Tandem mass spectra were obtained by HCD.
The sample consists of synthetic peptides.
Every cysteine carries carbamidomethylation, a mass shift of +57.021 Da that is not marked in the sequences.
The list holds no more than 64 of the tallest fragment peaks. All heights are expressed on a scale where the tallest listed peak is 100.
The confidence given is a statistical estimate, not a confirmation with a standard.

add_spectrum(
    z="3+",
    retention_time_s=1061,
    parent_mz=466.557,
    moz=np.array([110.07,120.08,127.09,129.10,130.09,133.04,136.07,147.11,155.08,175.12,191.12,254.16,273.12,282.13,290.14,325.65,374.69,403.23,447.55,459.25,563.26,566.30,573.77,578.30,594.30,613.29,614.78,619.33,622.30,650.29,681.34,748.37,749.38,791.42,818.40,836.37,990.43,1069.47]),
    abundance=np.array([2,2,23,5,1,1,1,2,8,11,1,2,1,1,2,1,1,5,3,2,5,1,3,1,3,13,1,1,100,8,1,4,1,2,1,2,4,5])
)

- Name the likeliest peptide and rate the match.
  GPPRGPGESCLDR (99%)

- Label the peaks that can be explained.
  - y11++, 622.30
- a2, 127.09
- y11-H2O++, 613.29
- y1, 175.12
- y5, 650.29
- b2, 155.08
- y3, 403.23
- y4, 563.26
- b8, 748.37
- y9, 990.43
- y12+++, 447.55
- y10++, 573.77
- int. PRGPGE, 594.30
- int. PR, 254.16
- y2, 290.14
- b7, 619.33
- y2-NH3, 273.12
- b8++, 374.69
- y4++, 282.13
- y5++, 325.65
- imm C(cam), 133.04